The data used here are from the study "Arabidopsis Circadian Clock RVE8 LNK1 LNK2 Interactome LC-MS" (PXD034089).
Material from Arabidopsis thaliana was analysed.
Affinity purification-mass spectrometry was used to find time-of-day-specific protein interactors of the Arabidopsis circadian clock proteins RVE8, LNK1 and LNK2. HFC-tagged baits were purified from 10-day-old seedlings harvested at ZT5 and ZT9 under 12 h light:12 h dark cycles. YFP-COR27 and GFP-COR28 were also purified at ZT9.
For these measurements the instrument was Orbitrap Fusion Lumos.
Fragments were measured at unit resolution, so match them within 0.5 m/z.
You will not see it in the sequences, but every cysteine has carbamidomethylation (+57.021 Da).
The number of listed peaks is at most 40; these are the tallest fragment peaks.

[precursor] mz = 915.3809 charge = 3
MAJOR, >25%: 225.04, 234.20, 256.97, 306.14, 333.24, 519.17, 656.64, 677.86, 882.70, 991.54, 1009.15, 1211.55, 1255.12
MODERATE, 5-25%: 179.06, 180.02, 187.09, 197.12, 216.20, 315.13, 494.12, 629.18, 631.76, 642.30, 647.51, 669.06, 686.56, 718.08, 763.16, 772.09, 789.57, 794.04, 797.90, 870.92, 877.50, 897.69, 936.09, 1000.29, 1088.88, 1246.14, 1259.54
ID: no peptide assigned
Precursor neutral mass: 2743.121 Da